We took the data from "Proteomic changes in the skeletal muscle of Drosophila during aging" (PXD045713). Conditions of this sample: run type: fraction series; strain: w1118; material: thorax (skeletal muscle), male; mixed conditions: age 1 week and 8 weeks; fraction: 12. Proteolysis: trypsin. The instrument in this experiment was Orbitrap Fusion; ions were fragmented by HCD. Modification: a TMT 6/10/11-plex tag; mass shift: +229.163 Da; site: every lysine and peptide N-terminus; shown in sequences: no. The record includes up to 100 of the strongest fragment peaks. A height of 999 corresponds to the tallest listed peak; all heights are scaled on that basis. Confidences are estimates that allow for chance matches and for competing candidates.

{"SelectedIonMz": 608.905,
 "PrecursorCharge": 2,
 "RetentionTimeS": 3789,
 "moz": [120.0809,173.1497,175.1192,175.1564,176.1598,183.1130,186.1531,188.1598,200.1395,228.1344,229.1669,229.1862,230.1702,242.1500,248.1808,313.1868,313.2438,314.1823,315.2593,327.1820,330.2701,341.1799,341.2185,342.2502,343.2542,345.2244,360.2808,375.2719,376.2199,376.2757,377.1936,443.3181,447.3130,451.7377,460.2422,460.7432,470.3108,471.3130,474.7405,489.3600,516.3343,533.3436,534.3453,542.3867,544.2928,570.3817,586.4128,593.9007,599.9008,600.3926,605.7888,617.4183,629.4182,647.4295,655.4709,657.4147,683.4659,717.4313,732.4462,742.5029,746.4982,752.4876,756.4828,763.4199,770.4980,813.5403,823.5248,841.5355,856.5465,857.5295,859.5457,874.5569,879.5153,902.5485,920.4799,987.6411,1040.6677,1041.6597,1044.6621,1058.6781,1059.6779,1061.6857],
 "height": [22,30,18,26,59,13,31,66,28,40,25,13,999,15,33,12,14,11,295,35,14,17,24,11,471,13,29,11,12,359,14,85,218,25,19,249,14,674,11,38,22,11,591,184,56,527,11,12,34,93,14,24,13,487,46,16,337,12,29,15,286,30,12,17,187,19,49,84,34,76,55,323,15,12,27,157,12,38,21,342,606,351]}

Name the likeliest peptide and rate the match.
* LQVISAK: very strong

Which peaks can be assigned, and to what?
y1+ (376.2757) | y2+ (447.3130) | y3+ (534.3453) | y4+ (647.4295) | y5+ (746.4982) | y6+ (874.5569) | b1+ (343.2542) | b2+ (471.3130) | b3+ (570.3817) | b4+ (683.4659) | b5+ (770.4980) | b6+ (841.5355) | y3-H2O+ (516.3343) | y4-H2O+ (629.4182) | y6-H2O+ (856.5465) | y6-NH3+ (857.5295) | b5-H2O+ (752.4876) | b6-H2O+ (823.5248) | a1+ (315.2593) | a2+ (443.3181) | a3+ (542.3867) | a4+ (655.4709) | a5+ (742.5029) | a6+ (813.5403) | precursor-H2O++ (599.9008) | precursor-NH3++ (600.3926) | QV-CO internal (200.1395) | QV internal (228.1344) | QVI internal (341.2185) | whole tag (230.1702)